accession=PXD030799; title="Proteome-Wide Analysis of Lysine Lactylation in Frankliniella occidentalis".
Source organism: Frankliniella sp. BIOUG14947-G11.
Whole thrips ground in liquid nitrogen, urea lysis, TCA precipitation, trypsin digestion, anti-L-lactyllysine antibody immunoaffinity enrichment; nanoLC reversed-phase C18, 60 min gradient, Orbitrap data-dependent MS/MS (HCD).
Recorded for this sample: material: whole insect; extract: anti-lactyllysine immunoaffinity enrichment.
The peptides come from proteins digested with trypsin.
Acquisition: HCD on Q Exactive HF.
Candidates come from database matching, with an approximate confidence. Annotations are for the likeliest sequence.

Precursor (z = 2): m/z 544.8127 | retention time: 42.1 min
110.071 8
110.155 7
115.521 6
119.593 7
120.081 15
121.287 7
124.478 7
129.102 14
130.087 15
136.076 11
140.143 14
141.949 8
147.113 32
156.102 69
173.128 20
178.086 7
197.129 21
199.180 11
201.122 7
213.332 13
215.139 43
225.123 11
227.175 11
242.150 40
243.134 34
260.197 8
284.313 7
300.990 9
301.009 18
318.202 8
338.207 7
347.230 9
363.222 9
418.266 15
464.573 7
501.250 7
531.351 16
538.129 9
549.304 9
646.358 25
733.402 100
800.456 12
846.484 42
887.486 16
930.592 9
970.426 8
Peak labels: {"733.40": "y6", "215.14": "a2", "846.48": "y7", "243.13": "b2", "147.11": "y1", "173.13": "internal IS-CO", "531.35": "y4", "418.27": "y3", "130.09": "y1-NH3", "129.10": "y1-H2O", "225.12": "b2-H2O", "227.18": "internal LI", "199.18": "internal LI-CO", "347.23": "y2", "338.21": "b3-H2O", "201.12": "internal IS"}
Peptide: ELISDLAK[Lactyl]K
Match confidence: 90%
Explained intensity: 49%; Cleavages seen: 6 of 8; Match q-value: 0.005